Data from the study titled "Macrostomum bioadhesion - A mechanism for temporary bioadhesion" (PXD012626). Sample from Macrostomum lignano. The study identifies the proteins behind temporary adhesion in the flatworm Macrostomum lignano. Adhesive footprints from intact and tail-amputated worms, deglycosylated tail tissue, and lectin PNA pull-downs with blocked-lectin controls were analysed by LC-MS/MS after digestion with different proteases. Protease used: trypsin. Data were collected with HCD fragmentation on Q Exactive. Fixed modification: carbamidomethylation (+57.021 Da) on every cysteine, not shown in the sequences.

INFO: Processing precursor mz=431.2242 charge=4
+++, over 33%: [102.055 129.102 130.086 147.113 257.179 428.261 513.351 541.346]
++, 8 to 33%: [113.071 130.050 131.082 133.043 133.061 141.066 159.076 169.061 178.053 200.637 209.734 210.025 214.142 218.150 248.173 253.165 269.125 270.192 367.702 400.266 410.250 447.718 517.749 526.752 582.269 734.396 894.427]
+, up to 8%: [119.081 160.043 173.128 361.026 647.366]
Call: LRASLEGTCSCRIAK
Conf.: 99%
Close rivals: n/a
Formula: C69H124N24O23S2 | Bonds covered: 9 of 14 | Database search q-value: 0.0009 | Protein match: VWFA domain-containing protein (BOX15_Mlig022224g1, A0A267GJ37) | Neutral mass: 1720.868 Da
Annotated peaks: 428.261 = b4 | 541.346 = b5 | 102.055 = imm(E) | 129.102 = y1-H2O | 130.086 = y1-NH3 | 513.351 = a5 | 147.113 = y1 | 400.266 = a4 | 133.043 = imm(C(cam)) | 218.150 = y2 | 526.752 = y9++ | 253.165 = b2-NH3 | 447.718 = y7++ | 410.250 = b4-H2O | 367.702 = y6++ | 131.082 = int AS-CO | 582.269 = y10-H2O++ | 734.396 = y6 | 270.192 = b2 | 159.076 = int AS | 894.427 = y7 | 141.066 = int AS-H2O | 517.749 = y9-H2O++ | 647.366 = y5